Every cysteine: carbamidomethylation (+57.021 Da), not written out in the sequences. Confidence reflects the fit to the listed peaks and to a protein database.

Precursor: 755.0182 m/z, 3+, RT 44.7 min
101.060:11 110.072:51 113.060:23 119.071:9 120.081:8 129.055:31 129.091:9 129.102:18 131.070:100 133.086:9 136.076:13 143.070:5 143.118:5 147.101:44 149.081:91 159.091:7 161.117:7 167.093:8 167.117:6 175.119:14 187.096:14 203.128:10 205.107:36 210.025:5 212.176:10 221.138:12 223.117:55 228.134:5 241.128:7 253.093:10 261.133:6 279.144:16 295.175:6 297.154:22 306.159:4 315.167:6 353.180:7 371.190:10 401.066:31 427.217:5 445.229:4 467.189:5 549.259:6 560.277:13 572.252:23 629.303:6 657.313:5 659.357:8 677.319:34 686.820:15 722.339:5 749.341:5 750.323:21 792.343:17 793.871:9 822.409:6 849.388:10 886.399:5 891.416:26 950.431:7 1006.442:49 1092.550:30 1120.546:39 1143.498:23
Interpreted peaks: 175.119 [y1+]; 306.159 [y2+]; 549.259 [y4+]; 677.319 [y5+]; 792.343 [y6+]; 891.416 [y7+]; 1006.442 [y8+]; 1143.498 [y9+]; 572.252 [y9++]; 657.313 [y11++]; 750.323 [b6+]; 849.388 [b7+]; 950.431 [b8+]; 1120.546 [b10+]; 629.303 [b11++]; 686.820 [b12++]; 793.871 [b14++]; 886.399 [b16++]; 1092.550 [a10+]; 749.341 [precursor-NH3+++]; 467.189 [internal-HDVD]; 110.072 [immonium H]; 120.081 [immonium F]; 159.091 [immonium W]
Assignment: GREMFEVTGLHDVDQGWMR
Probability: 99%
Error: +0.8 ppm | Intensity explained: 38% | Backbone bonds with an ion: 12 of 18 | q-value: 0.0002 | Neutral mass: 2262.033 Da | Order not fixed by the main ion series: G1-E6, G9-L10

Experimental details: Organism of origin: Homo sapiens. Conditions of this sample: material: cultured cells incubated with human plasma; treatment: human plasma and biotin (TurboID proximity labeling); extract: streptavidin pull-down of biotinylated proteins. The proteins were cleaved with trypsin. Setup: Q Exactive, HCD.